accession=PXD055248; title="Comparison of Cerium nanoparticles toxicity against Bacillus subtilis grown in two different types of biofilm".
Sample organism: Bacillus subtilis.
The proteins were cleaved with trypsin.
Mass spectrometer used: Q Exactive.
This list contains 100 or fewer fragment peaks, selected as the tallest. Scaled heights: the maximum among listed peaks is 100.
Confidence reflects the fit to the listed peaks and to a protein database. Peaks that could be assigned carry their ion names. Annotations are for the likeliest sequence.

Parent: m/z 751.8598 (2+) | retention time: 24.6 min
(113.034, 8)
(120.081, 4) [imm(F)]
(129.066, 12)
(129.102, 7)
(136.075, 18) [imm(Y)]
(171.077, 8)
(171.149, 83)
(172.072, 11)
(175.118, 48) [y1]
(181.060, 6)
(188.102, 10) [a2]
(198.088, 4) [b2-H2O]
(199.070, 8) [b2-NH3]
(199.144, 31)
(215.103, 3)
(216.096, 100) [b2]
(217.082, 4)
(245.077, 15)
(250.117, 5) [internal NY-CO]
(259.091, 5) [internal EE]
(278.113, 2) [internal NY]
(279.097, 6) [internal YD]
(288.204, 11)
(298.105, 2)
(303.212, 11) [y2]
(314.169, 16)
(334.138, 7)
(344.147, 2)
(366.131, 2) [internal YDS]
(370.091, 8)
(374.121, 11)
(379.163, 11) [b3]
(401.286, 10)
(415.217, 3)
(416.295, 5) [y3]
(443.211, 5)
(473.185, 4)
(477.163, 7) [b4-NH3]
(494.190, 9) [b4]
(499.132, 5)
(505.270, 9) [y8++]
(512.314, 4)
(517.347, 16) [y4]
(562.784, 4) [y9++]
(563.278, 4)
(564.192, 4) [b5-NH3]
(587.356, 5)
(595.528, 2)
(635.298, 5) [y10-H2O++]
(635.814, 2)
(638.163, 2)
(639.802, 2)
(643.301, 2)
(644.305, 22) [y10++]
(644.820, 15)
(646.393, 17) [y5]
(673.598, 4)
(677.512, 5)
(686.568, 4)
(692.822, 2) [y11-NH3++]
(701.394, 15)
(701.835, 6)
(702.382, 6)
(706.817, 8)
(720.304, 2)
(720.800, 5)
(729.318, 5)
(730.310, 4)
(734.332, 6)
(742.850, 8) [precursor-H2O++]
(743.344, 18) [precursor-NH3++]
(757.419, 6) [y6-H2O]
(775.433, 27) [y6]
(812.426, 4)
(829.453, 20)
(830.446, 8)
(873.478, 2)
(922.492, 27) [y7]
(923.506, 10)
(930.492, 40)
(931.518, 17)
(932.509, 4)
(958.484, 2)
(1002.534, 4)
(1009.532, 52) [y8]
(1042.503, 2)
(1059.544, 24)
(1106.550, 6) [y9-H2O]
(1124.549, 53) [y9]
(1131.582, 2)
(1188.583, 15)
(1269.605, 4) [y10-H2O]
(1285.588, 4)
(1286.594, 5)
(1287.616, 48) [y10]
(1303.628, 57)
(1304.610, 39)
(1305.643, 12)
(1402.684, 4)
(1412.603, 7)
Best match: TNYDSFEETIKR [0.99]
Theoretical neutral mass: 1501.7049 Da
Precursor error: +0.1 ppm
Intensity explained: 47%
Bond coverage: 10 of 11
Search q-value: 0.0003
Protein match: Uncharacterized membrane protein YhaH (yhaH, O07516)
Residues: 39-50
Precursor neutral mass: 1501.705 Da
Order taken from the database: T1-N2